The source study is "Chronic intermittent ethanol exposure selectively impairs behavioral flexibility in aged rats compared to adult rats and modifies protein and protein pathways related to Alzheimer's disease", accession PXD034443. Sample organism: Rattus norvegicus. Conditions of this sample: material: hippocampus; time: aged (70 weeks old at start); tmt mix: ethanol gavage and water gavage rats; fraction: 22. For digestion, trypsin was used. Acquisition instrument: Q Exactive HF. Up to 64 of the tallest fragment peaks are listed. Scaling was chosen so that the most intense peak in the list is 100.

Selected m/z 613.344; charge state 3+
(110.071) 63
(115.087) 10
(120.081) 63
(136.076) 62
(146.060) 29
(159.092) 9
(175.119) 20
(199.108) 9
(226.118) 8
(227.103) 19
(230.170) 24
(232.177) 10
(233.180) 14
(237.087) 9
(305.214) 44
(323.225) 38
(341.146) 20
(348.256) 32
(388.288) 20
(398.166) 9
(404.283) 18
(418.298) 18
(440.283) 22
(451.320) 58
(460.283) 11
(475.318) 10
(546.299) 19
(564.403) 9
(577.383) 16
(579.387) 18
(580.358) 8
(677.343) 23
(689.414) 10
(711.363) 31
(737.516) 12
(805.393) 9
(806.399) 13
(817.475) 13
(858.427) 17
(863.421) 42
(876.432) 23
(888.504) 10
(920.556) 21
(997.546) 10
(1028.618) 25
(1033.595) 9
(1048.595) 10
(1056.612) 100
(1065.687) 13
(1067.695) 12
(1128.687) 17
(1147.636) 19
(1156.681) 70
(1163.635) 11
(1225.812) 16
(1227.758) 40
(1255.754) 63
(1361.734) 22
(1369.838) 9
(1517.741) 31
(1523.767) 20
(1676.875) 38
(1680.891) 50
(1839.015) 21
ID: [TMTpro]-LEAGDYAELVK[TMTpro] with a sodium ion in place of a proton (+21.982 Da) (unlocalised), 0.25; alternatively [TMTpro]-GLGLRSSSGSRTEAR, 0.10
Ions assigned for the first candidate: Y immonium at 136.08, whole tag at 305.21, b1 at 418.30, y1 at 451.32, y6 at 1048.60, y7 at 1163.64